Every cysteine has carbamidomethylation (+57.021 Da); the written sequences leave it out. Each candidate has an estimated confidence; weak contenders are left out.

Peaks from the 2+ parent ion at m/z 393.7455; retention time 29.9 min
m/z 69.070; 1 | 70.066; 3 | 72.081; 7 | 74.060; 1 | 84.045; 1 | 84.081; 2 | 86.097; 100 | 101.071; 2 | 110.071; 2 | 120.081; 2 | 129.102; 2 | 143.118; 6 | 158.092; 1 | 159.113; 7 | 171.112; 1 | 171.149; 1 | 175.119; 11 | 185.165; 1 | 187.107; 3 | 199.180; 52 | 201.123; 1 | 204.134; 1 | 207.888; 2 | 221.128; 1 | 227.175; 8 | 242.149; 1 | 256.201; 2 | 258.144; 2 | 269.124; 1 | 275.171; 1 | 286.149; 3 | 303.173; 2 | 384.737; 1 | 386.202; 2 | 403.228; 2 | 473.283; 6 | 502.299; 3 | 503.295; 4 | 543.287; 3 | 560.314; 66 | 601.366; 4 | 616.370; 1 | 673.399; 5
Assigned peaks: 86.10 immonium L/I, 560.31 y5, 199.18 a2, 175.12 y1, 227.18 b2, 143.12 int. GL-CO, 473.28 y4, 673.40 y6, 286.15 y2-NH3, 543.29 y5-NH3, 101.07 immonium Q, 258.14 int. ISG, 303.17 y2, 386.20 int. SGLQ, 201.12 int. IS, 242.15 int. LQ, 158.09 y1-NH3, 84.05 immonium Q-NH3, 384.74 p-H2O^2, 171.11 int. GL
Best match: LISGLQR
Certainty: secure, 99%
Elemental formula: C34H63N11O10 | Calculated mass: 785.4759 Da | Precursor error: +0.6 ppm | Intensity explained: 83% | Cleavages seen: 5 of 6 | Precursor neutral mass: 785.476 Da

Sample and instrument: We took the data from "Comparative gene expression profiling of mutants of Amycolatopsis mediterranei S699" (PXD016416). The origin of the sample is Amycolatopsis mediterranei S699. Sample details: material: cells. The proteins were cleaved with trypsin. Which instrument? Q Exactive.